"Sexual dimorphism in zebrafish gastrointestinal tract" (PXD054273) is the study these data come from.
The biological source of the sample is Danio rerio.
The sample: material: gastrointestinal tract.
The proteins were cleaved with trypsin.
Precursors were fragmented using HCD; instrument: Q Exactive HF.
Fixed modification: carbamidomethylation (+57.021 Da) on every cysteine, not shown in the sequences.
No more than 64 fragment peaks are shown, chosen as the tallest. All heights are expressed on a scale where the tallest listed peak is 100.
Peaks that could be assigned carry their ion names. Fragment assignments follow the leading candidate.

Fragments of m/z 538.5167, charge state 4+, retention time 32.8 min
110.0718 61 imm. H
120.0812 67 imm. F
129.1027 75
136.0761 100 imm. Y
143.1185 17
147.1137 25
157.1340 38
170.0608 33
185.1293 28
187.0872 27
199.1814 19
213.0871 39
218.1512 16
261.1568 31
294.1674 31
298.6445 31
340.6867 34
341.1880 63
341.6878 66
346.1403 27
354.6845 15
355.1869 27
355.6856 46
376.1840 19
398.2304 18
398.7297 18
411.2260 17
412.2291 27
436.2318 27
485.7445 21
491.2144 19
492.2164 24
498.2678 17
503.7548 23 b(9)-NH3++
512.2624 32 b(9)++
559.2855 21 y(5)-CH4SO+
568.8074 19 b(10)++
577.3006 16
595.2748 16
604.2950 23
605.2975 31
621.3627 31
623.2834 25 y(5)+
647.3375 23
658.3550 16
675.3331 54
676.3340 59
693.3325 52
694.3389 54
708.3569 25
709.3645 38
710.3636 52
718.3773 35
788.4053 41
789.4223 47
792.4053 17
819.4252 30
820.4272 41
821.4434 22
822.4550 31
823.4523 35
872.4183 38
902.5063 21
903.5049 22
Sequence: KGAFHPFTHIYTQSDVM[Oxidation]R
Estimated confidence: 60%
Measured neutral mass: 2150.038 Da
Another precursor seems to contribute: RHPM[Oxidation]GLIIALDDNK [z=3] - y(1)+ 147.1137, y(2)+ 261.1568, b(2)+ 294.1674, y(3)+ 376.1840, b(5)+ 595.2748, y(5)+ 604.2950, y(6)+ 675.3331, b(6)+ 708.3569, b(7)+ 821.4434